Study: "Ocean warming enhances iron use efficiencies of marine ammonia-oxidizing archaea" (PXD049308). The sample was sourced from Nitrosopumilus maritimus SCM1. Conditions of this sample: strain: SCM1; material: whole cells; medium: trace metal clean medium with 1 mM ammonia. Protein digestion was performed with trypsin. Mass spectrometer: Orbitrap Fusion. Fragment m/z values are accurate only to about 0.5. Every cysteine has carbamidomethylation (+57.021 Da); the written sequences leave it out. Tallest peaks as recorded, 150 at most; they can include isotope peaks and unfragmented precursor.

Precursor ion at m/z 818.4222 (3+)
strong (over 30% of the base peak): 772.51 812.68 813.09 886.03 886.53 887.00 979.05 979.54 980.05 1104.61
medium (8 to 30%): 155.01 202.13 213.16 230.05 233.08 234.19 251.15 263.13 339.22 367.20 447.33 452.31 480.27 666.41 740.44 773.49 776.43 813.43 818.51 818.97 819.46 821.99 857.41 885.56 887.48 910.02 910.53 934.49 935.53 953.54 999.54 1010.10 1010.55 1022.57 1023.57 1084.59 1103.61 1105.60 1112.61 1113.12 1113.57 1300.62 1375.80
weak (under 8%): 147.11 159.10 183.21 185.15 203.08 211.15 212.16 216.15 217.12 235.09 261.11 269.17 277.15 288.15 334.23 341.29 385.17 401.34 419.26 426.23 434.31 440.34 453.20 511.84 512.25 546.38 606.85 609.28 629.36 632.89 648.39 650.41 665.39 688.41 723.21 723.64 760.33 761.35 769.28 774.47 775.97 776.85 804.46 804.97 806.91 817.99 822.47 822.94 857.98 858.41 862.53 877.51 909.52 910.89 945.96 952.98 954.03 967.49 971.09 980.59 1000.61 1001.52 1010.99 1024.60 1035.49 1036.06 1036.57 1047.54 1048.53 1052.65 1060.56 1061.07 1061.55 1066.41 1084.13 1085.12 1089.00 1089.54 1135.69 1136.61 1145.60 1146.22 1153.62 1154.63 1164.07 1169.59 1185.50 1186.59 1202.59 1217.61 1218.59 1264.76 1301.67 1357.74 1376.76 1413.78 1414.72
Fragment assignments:
ion	m/z
y1+ +K	147.11
y2+ +S	234.19
y4+ +NV	447.33
y5+ +V	546.38
y7+ +PE	772.51
y8+ +L	885.56
y9+ +H	1022.57
y10+ +I	1135.69
y14++	821.99
y15++ +A	857.41
y16++ +G	886.03
y17++ +W	979.05
y19++ +PL	1084.13
y20++ +G	1112.61
b2+ +QT	230.05
b19++	1061.07
y2-H2O+	216.15
y2-NH3+	217.12
y12-NH3+	1375.80
y20-H2O++	1103.61
b2-H2O+	212.16
b2-NH3+	213.16
b3-H2O+	269.17
b4-NH3+	367.20
b5-NH3+	480.27
b6-H2O+	665.39
b6-NH3+	666.41
b12-H2O+	1300.62
a2+	202.13
b7+ or y13++	740.44
precursor-H2O+++	812.68
imm. W	159.10
y7+ isotope	773.49
y9+ isotope	1023.57
y10+ isotope	1136.61
b12-H2O+ isotope	1301.67
y12-NH3+ isotope	1376.76
Matches:
#1 QTGPLWGAYSEQIHLPEVNVSK | confident
Formula: C111H169N29O34
Monoisotopic mass: 2452.2387 Da
Precursor error: +2.5 ppm
Explained intensity: 33%
Bond coverage: 15 of 21
Source protein: Alcohol dehydrogenase zinc-binding domain protein (Nmar_1622, A9A640)
Residues: 119-140
Organism: Nitrosopumilus maritimus
Observed mass: 2452.245 Da
Termini: one end was not made by the enzyme
Residues whose order the peaks leave open: Q1-T2, P4-L5, Y9-Q12, P16-E17